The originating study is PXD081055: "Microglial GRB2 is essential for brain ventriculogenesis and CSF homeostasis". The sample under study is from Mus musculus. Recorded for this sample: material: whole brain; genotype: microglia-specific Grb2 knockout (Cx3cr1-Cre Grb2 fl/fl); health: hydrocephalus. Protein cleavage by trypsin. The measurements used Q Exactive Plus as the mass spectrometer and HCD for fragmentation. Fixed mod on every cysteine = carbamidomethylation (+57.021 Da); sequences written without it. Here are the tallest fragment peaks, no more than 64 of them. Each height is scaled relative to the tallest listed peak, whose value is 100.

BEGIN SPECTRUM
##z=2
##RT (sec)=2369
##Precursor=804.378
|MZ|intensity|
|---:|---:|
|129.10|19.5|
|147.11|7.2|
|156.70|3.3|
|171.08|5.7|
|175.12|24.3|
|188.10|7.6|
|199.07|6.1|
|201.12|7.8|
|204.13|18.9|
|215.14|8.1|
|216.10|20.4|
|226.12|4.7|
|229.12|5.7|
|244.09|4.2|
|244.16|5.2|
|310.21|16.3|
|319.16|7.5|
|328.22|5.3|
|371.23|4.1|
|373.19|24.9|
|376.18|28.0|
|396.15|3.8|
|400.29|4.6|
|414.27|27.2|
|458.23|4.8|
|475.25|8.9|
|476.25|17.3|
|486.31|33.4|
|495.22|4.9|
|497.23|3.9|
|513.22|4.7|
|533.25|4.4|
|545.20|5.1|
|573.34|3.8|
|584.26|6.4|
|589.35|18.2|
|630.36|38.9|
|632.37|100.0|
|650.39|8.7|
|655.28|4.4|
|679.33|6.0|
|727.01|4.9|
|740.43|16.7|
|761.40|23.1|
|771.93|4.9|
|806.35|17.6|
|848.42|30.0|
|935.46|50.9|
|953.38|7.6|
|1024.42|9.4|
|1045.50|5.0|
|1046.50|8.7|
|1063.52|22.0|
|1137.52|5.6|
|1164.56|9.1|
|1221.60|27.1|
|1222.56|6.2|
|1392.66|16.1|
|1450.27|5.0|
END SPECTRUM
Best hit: NTGNGTQSSMGSPLTR (very strong)
Mods: none
Explained intensity: 42%
Protein match: CLIP-associating protein 2 (Clasp2, Q8BRT1)
Residues: 873-888
Species: Mus musculus
Peak identities: y1 175.12, y4 486.31, y5 573.34, y6 630.36, y7 761.40, y8 848.42, y9 935.46, y10 1063.52, y11 1164.56, y12 1221.60, y14 1392.66, b2 216.10, y10-H2O 1045.50, y10-NH3 1046.50, b2-NH3 199.07, b7-H2O 655.28, a2 188.10, int LT 215.14